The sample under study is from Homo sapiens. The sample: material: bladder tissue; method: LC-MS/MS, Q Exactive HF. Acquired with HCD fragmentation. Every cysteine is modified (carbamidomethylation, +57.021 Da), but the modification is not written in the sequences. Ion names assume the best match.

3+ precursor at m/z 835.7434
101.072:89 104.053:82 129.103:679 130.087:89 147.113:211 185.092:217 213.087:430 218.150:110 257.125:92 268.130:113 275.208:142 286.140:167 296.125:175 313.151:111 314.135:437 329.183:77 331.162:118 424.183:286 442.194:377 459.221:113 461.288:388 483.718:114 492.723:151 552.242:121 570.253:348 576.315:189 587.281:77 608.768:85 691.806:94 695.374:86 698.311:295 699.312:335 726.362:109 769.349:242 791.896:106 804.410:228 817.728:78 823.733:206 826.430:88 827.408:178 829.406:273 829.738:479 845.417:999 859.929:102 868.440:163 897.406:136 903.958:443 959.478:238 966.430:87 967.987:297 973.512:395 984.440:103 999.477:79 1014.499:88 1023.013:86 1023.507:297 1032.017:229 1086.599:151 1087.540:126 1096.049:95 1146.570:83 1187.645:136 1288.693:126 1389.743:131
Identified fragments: y1+ +K 147.113 | y2+ +K 275.208 | y3+ +W 461.288 | y4+ +D 576.315 | y7+ +PGD 845.417 | y8+ +K 973.512 | y9+ +I 1086.599 | y10+ +T 1187.645 | y11+ +T 1288.693 | y12+ +T 1389.743 | y12++ 695.374 | y14++ +SM 804.410 | y15++ +Q 868.440 | y16++ +A 903.958 | y17++ +Q 967.987 | y18++ +Q 1032.017 | y19++ +Q 1096.049 | y20++ +T 1146.570 | b6+ 699.312 | y1-H2O+ 129.103 | y1-NH3+ 130.087 | y7-H2O+ 827.408 | y15-NH3++ 859.929 | y17-NH3++ 959.478 | y18-H2O++ 1023.013 | y18-NH3++ 1023.507 | y19-NH3++ 1087.540 | precursor-H2O+++ 829.738 | int(QQ) 257.125 | immonium Q 101.072 | immonium M 104.053
Peptide: [Acetyl]-NGTQQQAQSMTTTIKPGDDWKK (99%)
Formula: C105H169N31O38S | Calculated monoisotopic mass: 2504.1966 Da | Precursor error: +4.7 ppm | Share of listed intensity explained: 57% | Cleavages seen: 17 of 21 | Protein: Probable ATP-dependent RNA helicase DDX6 (DDX6, P26196) | Residues: 53-74 | Species: Homo sapiens | Order not fixed by the main ion series: N1-G2, S9-M10, P16-D18